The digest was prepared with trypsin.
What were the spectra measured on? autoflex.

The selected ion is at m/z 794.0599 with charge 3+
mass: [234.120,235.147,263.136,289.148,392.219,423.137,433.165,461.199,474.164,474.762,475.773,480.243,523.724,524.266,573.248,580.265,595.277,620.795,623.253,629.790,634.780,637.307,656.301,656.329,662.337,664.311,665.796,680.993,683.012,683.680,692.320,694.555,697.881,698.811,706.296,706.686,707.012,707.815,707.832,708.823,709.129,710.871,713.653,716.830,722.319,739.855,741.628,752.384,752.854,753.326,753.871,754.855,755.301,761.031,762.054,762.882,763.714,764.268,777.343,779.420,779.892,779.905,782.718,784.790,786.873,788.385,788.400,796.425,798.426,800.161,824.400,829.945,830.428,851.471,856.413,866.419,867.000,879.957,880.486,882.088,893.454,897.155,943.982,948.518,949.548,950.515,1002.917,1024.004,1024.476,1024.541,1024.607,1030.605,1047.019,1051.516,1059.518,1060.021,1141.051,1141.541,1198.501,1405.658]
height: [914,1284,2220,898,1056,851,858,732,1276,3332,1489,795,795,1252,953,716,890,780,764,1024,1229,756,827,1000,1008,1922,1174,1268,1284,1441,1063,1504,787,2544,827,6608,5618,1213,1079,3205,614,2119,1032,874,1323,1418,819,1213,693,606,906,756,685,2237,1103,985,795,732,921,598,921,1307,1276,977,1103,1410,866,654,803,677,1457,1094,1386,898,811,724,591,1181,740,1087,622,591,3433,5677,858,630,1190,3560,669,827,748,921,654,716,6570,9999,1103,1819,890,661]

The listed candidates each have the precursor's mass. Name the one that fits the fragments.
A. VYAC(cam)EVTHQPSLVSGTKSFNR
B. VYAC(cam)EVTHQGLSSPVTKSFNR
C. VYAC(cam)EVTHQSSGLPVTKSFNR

Which one? B, VYAC(cam)EVTHQGLSSPVTKSFNR.

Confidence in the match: high
Interpreted peaks:
- 851.471: y7
- 948.518: y8 +P
- 474.762: y8++
- 710.871: y13++
- 779.420: y14++ +H
- 829.945: y15++ +T
- 943.982: y17++ +EV
- 1024.004: y18++ +C(cam)
- 1059.518: y19++ +A
- 706.686: y19+++
- 1141.051: y20++ +Y
- 761.031: y20+++
- 263.136: b2 +VY
- 623.253: b5 +AC(cam)E
- 722.319: b6 +V
- 573.248: b10++
- 629.790: b11++ +L
- 716.830: b13++ +SS
- 620.795: b11-H2O++
- 664.311: b12-H2O++
- 707.832: b13-H2O++
- 856.413: b16-H2O++
- 235.147: a2
- 788.385: prec-NH3+++
- 1060.021: y19++ isotope